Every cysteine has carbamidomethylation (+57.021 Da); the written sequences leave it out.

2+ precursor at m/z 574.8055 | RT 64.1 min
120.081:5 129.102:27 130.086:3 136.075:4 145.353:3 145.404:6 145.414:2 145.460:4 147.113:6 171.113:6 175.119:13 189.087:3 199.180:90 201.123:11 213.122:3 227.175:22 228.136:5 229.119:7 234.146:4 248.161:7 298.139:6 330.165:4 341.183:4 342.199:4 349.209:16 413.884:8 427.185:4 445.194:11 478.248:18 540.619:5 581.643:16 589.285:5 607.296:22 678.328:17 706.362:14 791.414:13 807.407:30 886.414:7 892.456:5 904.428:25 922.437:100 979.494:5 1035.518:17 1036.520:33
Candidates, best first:
  LLN[+0.9840]TVEETTK (confident)
Modified residues: deamidation on N3; Share of listed intensity explained: 70%; Bonds covered: 9 of 9; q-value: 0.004; From protein: Kinesin-like protein KIF11 (KIF11, P52732); Residues: 499-508; Taxon: Homo sapiens; Order taken from the database: none
Annotated peaks: 129.102 = y1-H2O, 130.086 = y1-NH3, 147.113 = y1, 199.180 = a2, 201.123 = int. TV, 227.175 = b2, 229.119 = int. LN[+0.9840], 248.161 = y2, 330.165 = int. LN[+0.9840]T, 342.199 = b3, 349.209 = y3, 445.194 = int. N[+0.9840]TVE, 478.248 = y4, 589.285 = y5-H2O, 607.296 = y5, 706.362 = y6, 807.407 = y7, 904.428 = y8-H2O, 922.437 = y8, 1035.518 = y9

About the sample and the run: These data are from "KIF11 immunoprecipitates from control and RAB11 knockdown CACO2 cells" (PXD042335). Species: Homo sapiens. Proteolytic enzyme: trypsin. The instrument in this experiment was Q Exactive HF; ions were fragmented by HCD.